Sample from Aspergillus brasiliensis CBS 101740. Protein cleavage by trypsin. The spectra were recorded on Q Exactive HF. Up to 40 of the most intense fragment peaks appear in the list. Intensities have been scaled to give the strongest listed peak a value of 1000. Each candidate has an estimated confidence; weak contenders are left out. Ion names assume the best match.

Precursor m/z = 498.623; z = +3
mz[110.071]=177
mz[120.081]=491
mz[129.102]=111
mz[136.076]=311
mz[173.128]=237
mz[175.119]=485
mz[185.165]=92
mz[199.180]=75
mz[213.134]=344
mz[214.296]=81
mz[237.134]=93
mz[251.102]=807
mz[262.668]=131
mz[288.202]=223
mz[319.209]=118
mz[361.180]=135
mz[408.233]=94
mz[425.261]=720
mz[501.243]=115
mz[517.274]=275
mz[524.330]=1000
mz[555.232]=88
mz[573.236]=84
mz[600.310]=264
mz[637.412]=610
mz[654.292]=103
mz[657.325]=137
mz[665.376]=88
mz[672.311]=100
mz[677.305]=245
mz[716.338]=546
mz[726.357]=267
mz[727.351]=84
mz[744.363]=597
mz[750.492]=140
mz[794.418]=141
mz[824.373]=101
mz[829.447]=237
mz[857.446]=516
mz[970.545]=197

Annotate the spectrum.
{"175.119": "y1 +R", "288.202": "y2 +I", "425.261": "y3 +H", "213.134": "y3^2", "524.330": "y4 +V", "262.668": "y4^2", "637.412": "y5 +L", "319.209": "y5^2", "750.492": "y6 +L", "600.310": "b5", "657.325": "b6 +G", "744.363": "b7 +S", "857.446": "b8 +L", "408.233": "y3-NH3", "726.357": "b7-H2O", "829.447": "a8", "237.134": "VH internal", "110.071": "imm(H)"}

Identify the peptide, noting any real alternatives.
TRQVDGSLLVHIR
Probability: 0.99
Runners-up: nothing close
Another precursor seems to contribute: AHGGYSVFC[+57.0215]GVGER (3+, m/z 499.23): y3 361.180, y5 517.274, b6 573.236, b7 672.311, y6 677.305, y7 824.373